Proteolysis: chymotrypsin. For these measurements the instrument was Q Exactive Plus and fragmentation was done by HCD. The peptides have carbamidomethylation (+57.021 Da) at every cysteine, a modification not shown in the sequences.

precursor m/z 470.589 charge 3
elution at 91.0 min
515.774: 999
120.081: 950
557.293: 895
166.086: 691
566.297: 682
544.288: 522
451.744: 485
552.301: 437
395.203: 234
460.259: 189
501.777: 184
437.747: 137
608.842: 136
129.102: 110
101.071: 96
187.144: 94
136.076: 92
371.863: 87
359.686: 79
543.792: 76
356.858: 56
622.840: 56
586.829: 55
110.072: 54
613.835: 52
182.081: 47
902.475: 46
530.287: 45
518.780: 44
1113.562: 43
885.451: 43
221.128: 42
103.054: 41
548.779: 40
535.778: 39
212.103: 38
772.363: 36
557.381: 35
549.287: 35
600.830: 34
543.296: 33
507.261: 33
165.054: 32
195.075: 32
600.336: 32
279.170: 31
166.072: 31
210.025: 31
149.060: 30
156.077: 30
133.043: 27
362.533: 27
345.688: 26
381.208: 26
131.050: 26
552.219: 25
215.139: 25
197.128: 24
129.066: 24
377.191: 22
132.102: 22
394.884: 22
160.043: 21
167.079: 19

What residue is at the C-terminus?
Phenylalanine, F.

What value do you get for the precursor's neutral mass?
Subtract 1.00728 from the m/z and multiply the result by 3: 1408.745 Da.

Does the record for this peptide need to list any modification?
No modifications to list.

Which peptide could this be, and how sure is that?
RRFEEALQTIF
Confidence in the match: firm
Not ruled out: none close

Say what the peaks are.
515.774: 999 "b8^2+"
120.081: 950 "imm(F)"
557.293: 895 "b9-18^2+"
166.086: 691 "y1"
566.297: 682 "b9^2+"
544.288: 522 "none"
451.744: 485 "b7^2+"
552.301: 437 "none"
395.203: 234 "b6^2+"
460.259: 189 "none"
501.777: 184 "none"
437.747: 137 "none"
608.842: 136 "none"
129.102: 110 "none"
101.071: 96 "imm(Q)"
187.144: 94 "int TI-28"
136.076: 92 "none"
371.863: 87 "none"
359.686: 79 "b5^2+"
543.792: 76 "none"
356.858: 56 "none"
622.840: 56 "b10^2+"
586.829: 55 "none"
110.072: 54 "none"
613.835: 52 "b10-18^2+"
182.081: 47 "none"
902.475: 46 "b7"
530.287: 45 "none"
518.780: 44 "none"
1113.562: 43 "none"
885.451: 43 "b7-17"
221.128: 42 "none"
103.054: 41 "none"
548.779: 40 "none"
535.778: 39 "none"
212.103: 38 "none"
772.363: 36 "none"
557.381: 35 "none"
549.287: 35 "none"
600.830: 34 "none"
543.296: 33 "none"
507.261: 33 "b8-17^2+"
165.054: 32 "none"
195.075: 32 "none"
600.336: 32 "none"
279.170: 31 "y2"
166.072: 31 "none"
210.025: 31 "none"
149.060: 30 "none"
156.077: 30 "none"
133.043: 27 "none"
362.533: 27 "none"
345.688: 26 "none"
381.208: 26 "none"
131.050: 26 "none"
552.219: 25 "none"
215.139: 25 "int TI"
197.128: 24 "int TI-18"
129.066: 24 "none"
377.191: 22 "none"
132.102: 22 "none"
394.884: 22 "none"
160.043: 21 "none"
167.079: 19 "none"

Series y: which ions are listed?
y1 and y2.

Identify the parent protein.
Unconventional myosin-Id (MYO1D, O94832), residues 770 to 780.

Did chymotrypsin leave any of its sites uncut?
Missed cleavages: 2; C-terminal to F3 and L7.

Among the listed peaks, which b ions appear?
b5, b6, b7, b8, b9 and b10.